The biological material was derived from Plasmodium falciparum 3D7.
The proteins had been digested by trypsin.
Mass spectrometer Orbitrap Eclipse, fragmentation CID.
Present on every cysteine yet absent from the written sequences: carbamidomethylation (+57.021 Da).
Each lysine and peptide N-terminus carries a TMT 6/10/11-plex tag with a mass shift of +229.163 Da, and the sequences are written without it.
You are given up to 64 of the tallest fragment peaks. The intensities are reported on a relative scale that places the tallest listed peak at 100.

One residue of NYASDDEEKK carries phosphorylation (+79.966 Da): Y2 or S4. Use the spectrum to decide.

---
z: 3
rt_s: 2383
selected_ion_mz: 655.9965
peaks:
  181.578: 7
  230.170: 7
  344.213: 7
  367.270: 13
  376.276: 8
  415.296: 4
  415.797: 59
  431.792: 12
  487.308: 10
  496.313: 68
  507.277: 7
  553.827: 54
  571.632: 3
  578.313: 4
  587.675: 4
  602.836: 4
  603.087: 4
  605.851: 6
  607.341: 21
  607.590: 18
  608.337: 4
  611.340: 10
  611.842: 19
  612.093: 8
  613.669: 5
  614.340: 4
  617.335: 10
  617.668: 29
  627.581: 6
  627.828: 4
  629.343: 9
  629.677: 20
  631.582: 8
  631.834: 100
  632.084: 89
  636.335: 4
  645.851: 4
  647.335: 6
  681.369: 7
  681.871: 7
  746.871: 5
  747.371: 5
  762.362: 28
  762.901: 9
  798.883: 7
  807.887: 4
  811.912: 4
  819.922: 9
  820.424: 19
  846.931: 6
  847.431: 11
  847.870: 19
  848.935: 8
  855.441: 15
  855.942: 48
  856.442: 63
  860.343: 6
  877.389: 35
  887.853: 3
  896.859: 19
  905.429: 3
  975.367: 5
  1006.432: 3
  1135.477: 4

The modification is assigned to S4: NYAS(ph)DDEEKK. There is a fit between b2 at 507.277 and b3 at 578.313 and S4, and none between b2 at 507.277 and b3 at 578.313 and Y2.

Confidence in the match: 99%
Peak identities: 230.170 -> tag ion, 344.213 -> b1, 367.270 -> y2++, 376.276 -> y1, 431.792 -> y3++, 487.308 -> y4-H2O++, 496.313 -> y4++, 507.277 -> b2, 553.827 -> y5++, 578.313 -> b3, 611.340 -> y6++, 645.851 -> y7-H3PO4++, 647.335 -> b4-H3PO4, 681.369 -> y8-H3PO4++, 681.871 -> y8-H3PO4++ 13C, 746.871 -> b9-H3PO4++, 747.371 -> b9-H3PO4++ 13C, 762.362 -> b5-H3PO4, 762.901 -> y9-H3PO4++, 860.343 -> b5, 877.389 -> b6-H3PO4, 975.367 -> b6, 1006.432 -> b7-H3PO4, 1135.477 -> b8-H3PO4